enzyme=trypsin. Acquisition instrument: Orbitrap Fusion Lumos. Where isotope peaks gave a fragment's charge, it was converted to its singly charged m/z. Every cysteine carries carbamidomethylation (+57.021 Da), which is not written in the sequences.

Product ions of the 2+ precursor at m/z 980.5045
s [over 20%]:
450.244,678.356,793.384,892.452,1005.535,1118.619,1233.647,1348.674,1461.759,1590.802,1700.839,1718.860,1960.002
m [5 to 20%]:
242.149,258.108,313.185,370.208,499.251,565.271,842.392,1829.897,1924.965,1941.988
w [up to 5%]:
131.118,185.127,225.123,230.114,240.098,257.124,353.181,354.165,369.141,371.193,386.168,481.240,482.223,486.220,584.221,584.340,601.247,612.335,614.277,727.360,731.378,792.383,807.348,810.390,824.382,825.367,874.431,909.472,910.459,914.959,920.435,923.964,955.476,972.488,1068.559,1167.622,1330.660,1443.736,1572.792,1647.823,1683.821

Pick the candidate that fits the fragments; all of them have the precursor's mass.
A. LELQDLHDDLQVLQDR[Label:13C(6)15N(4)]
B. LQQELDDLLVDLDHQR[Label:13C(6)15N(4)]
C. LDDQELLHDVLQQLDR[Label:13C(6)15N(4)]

Final answer: B, LQQELDDLLVDLDHQR[Label:13C(6)15N(4)]. Compare the matched b and y ions: 2 for A, 26 for B and 3 for C.

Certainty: firm
Assignments: 185.13 [y1] | 225.12 [b2-17] | 230.11 [int(QE-28)] | 240.10 [int(QE-18)] | 242.15 [b2] | 257.12 [int(QQ)] | 258.11 [int(QE)] | 313.19 [y2] | 353.18 [b3-17] | 370.21 [b3] | 371.19 [int(QEL)] | 386.17 [int(QQE)] | 450.24 [y3] | 481.24 [b4-18] | 482.22 [b4-17] | 486.22 [int(QELD)] | 499.25 [b4] | 565.27 [y4] | 584.34 [a5] | 612.34 [b5] | 678.36 [y5] | 727.36 [b6] | 731.38 [y12(2+)] | 793.38 [y6] | 824.38 [b7-18] | 825.37 [b7-17] | 842.39 [b7] | 892.45 [y7] | 914.96 [y15-18(2+)] | 923.96 [y15(2+)] | 955.48 [b8] | 1005.54 [y8] | 1068.56 [b9] | 1118.62 [y9] | 1167.62 [b10] | 1233.65 [y10] | 1330.66 [y11-18] | 1348.67 [y11] | 1443.74 [y12-18] | 1461.76 [y12] | 1572.79 [y13-18] | 1590.80 [y13] | 1647.82 [b14] | 1700.84 [y14-18] | 1718.86 [y14] | 1829.90 [y15-17] | 1960.00 [prec]